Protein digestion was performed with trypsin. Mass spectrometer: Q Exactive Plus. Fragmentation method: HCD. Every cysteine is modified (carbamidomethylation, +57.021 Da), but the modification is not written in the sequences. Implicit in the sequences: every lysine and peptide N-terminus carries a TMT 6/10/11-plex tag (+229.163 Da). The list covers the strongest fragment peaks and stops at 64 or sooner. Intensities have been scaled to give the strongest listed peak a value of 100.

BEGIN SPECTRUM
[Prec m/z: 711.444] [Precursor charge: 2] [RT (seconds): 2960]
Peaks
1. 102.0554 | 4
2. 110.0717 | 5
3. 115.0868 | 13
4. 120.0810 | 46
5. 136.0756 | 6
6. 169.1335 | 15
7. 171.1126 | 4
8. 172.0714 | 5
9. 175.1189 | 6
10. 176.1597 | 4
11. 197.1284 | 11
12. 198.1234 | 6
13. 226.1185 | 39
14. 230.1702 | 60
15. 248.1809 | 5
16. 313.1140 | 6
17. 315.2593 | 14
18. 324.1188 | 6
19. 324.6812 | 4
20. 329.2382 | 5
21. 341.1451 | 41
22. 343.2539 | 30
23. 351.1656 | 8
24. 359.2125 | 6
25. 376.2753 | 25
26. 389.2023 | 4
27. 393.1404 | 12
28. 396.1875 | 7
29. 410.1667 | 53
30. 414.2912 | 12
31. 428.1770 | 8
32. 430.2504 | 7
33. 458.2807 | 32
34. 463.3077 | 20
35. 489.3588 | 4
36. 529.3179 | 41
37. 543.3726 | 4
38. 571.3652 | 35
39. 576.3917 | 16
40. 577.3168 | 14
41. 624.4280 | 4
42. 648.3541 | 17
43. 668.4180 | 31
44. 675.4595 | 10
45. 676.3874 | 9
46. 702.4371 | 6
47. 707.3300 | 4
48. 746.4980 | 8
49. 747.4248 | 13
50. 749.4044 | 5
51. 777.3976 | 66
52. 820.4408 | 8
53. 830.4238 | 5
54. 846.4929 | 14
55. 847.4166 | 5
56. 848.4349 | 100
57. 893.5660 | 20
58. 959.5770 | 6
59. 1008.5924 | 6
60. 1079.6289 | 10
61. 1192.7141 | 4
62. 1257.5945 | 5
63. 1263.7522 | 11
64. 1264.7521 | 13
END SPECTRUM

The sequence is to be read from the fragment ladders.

The precursor, m/z 711.444 with charge state 2+, has neutral mass 1420.873 Da.

Series: y; read from: C-terminus; start: water plus a proton (19.018):
y1 376.2753: +357.2575 = K(+229.16)
y2 463.3077: +87.0324 = S
y3 576.3917: +113.0840 = L/I
y4 675.4595: +99.0678 = V
y5 746.4980: +71.0385 = A
y6 893.5660: +147.0680 = F
y7 1008.5924: +115.0264 = D
y8 1079.6289: +71.0365 = A
Remainder from the last y ion to MH+: 342.25 = L/I with the terminal +229.16

b ladder from the N-terminus, baseline proton = 1.007:
b1 343.2539: +342.2466 = L/I with the terminal +229.16
b2 414.2912: +71.0373 = A
b3 529.3179: +115.0267 = D
b4 676.3874: +147.0695 = F
b5 747.4248: +71.0374 = A
b6 846.4929: +99.0681 = V
b7 959.5770: +113.0841 = L/I
Beyond the last b ion, up to the whole peptide (MH+, less water): 444.29 = a gap consistent with K(+229.16) + S

The peptide in the match is LADFAVLSK, at 1420.870 Da by calculation. The mass differences alone cannot distinguish L from I.

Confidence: 99%
Annotated peaks: imm F (120.0810), whole tag (230.1702), a1 (315.2593), b1 (343.2539), y1 (376.2753), b2 (414.2912), y2 (463.3077), b3 (529.3179), y3 (576.3917), y4 (675.4595), b4 (676.3874), precursor-H2O++ (702.4371), y5 (746.4980), b5 (747.4248), b6 (846.4929), y6 (893.5660), b7 (959.5770), y7 (1008.5924), y8 (1079.6289)